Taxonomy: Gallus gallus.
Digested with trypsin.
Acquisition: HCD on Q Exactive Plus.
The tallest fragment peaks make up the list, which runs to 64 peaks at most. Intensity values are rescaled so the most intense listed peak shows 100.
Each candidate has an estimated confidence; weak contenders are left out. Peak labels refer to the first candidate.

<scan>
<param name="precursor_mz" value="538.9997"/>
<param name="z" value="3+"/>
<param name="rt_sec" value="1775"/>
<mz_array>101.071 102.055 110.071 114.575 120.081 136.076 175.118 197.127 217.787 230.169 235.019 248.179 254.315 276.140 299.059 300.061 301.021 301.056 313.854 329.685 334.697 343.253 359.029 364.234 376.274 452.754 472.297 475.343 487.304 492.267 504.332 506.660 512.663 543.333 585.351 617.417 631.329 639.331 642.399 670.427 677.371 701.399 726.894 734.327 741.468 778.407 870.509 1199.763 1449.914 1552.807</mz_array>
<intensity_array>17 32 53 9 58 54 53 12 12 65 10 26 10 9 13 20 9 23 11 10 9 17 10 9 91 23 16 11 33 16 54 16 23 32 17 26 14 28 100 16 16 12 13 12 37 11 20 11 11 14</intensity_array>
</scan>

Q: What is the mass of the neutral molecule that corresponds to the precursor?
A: That works out to 1613.977 Da: (m/z − 1.00728) × 3.

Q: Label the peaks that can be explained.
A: 376.274 is y1 +K[+229.1629] | 504.332 is y2 +Q | 617.417 is y3 +L | 343.253 is b1 +[+229.1629]-L | 472.297 is b2 +E | 543.333 is b3 +A | 642.399 is b4 +V | 741.468 is b5 +V | 870.509 is b6 +E | 101.071 is imm Q | 102.055 is imm E | 230.169 is cleaved tag

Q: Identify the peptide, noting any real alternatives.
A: [+229.1629]-LEAVVEQLQK[+229.1629], 0.99

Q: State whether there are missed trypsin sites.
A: No, none.

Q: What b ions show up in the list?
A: b1, b2, b3, b4, b5 and b6.

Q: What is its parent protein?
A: AT-rich interactive domain-containing protein 3 (A0A8V0ZNW6), residues 124 to 133 (not unique: other genes encoding it, 4).

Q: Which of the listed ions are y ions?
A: y1, y2 and y3.